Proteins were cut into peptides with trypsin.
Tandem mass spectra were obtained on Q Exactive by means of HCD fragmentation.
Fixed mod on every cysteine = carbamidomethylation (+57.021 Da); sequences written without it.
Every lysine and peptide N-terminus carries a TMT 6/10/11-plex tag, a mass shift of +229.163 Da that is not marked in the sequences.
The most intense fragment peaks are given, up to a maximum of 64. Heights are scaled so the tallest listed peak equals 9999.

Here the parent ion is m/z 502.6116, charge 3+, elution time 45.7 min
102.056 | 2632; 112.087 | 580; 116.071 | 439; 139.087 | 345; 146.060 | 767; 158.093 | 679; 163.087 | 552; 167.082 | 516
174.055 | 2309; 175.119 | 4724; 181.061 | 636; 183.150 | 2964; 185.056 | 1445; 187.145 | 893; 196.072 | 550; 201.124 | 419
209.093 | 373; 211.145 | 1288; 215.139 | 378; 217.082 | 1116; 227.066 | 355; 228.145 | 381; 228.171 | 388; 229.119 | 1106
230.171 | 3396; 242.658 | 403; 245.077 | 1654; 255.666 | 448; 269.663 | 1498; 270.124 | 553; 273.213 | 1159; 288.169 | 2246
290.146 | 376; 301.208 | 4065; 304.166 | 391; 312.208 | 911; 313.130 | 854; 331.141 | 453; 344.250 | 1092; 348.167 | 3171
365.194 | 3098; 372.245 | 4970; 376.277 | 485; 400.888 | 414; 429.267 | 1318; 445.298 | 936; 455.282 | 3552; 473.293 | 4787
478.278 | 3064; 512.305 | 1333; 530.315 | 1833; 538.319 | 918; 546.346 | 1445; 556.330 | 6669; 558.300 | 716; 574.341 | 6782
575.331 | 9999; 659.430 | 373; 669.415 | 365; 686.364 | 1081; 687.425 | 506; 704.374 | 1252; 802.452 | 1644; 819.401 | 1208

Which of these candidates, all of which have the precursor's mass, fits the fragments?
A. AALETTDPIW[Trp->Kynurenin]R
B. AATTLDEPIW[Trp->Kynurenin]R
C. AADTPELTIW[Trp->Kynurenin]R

The peptide is AATTLDEPIW[Trp->Kynurenin]R (B).

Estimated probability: 90%
Labelled peaks:
- imm E, 102.056
- imm R-17, 112.087
- y1-17, 158.093
- y1, 175.119
- internal PI-28, 183.150
- internal TL-28, 187.145
- internal LD-28, 201.124
- internal PI, 211.145
- internal TL, 215.139
- internal DE-28, 217.082
- internal DE-18, 227.066
- internal LD, 229.119
- intact tag, 230.171
- internal DE, 245.077
- a1, 273.213
- y4(2+), 288.169
- b1, 301.208
- internal IW[Trp->Kynurenin], 304.166
- a2, 344.250
- y2-17, 348.167
- y2, 365.194
- b2, 372.245
- a3, 445.298
- b3-18, 455.282
- b3, 473.293
- y3, 478.278
- a4, 546.346
- b4-18, 556.330
- y4-17, 558.300
- b4, 574.341
- y4, 575.331
- a5, 659.430
- b5-18, 669.415
- y5-18, 686.364
- b5, 687.425
- y5, 704.374
- b6, 802.452
- y6, 819.401